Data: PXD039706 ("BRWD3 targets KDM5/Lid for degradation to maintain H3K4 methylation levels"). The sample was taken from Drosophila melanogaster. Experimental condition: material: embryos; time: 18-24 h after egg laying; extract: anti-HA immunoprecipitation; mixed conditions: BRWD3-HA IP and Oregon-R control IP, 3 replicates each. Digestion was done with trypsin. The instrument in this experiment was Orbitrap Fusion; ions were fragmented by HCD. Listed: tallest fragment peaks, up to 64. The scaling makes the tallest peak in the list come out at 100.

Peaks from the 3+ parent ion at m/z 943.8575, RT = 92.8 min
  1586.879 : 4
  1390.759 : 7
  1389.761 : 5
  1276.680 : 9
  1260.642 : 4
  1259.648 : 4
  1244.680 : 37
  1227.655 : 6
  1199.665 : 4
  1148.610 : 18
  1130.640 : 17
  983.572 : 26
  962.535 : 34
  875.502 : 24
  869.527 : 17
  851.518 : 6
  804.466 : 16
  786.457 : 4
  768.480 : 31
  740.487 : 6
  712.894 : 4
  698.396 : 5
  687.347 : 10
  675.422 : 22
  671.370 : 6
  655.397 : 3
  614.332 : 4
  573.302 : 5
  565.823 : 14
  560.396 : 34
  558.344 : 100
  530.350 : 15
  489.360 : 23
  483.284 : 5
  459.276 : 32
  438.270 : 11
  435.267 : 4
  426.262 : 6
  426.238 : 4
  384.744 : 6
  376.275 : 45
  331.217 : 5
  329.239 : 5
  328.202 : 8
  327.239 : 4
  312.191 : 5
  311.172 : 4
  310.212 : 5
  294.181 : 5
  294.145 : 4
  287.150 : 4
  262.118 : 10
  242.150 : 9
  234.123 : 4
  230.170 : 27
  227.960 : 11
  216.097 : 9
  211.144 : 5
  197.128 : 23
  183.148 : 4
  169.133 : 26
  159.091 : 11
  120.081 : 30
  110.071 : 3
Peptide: (tmt)-TQVPLTNFNPVLQWSAEDALK(tmt) (prob. 99%)
Modifications: a TMT 6/10/11-plex tag on the N-terminus and a TMT 6/10/11-plex tag on K21
Elemental formula: C124[13C]8H207N29[15N]2O37
Theoretical neutral mass: 2828.5478 Da
Error: +1.0 ppm
Matched intensity: 88%
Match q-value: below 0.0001
Neutral mass: 2828.551 Da
Residues whose order the peaks leave open: P10-V11
Ion assignments:
- y1, 376.275
- y2, 489.360
- y3, 560.396
- y4, 675.422
- y5, 804.466
- y6, 875.502
- y7, 962.535
- y8, 1148.610
- y9, 1276.680
- y10, 1389.761
- b1, 331.217
- b2, 459.276
- b3, 558.344
- b4, 655.397
- b5, 768.480
- b6, 869.527
- b7, 983.572
- b8, 1130.640
- b9, 1244.680
- y5-H2O, 786.457
- y9-NH3, 1259.648
- b6-H2O, 851.518
- b9-NH3, 1227.655
- a3, 530.350
- a5, 740.487
- internal VP-CO, 169.133
- internal PL-CO, 183.148
- internal VP, 197.128
- internal PL, 211.144
- internal TN, 216.097
- internal NF-CO, 234.123
- internal LQ, 242.150
- internal NF, 262.118
- internal PLT-H2O, 294.181
- internal VPL, 310.212
- internal NPV, 311.172
- internal PLT, 312.191
- internal PLTN, 426.238
- internal QVPL, 438.270
- internal PLTNF, 573.302
- internal PLTNFN, 687.347
- imm F, 120.081
- imm W, 159.091
- tag ion, 230.170
- y9-NH3 isotope, 1260.642
- y10 isotope, 1390.759